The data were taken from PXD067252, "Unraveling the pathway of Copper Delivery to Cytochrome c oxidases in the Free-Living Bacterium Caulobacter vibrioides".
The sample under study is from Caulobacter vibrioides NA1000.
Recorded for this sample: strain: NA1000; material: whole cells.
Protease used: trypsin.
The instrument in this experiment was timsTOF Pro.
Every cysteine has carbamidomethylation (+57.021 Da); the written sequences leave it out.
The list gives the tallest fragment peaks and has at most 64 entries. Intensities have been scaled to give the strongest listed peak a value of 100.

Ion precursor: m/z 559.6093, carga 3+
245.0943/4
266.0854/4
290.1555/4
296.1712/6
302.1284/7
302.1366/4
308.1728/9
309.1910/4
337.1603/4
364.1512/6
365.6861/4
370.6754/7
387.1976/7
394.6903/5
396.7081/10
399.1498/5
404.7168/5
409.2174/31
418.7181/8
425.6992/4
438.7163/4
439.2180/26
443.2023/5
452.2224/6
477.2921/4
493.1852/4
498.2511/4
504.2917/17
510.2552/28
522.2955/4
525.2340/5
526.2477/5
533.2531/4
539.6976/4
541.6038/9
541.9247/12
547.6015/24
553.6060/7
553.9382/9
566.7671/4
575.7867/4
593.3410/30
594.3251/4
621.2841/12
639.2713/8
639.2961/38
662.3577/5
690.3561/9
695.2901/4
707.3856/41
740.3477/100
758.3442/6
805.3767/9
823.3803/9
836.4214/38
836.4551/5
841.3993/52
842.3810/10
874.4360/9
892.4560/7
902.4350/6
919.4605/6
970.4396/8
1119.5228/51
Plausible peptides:
1. GLHTLANETTEAYEK	high
Elemental formula: C72H113N19O27; Theoretical neutral mass: 1675.8053 Da; Observed mass: 1675.806 Da; Order not fixed by the main ion series: G1-H3, Y13-K15
Peak annotations: {"b3-H2O": 290.1555, "int(TEA)": 302.1366, "b3": 308.1728, "int(EAY)": 364.1512, "y6++": 370.6754, "b4": 409.2174, "b8++": 418.7181, "y3": 439.2180, "b5-H2O": 504.2917, "y4": 510.2552, "b5": 522.2955, "precursor-H2O+++": 553.6060, "precursor-NH3+++": 553.9382, "b6": 593.3410, "y5-H2O": 621.2841, "y5": 639.2961, "b7-NH3": 690.3561, "b7": 707.3856, "y6": 740.3477, "y7-H2O": 823.3803, "b8": 836.4214, "y7": 841.3993, "b9-H2O": 919.4605, "y8": 970.4396}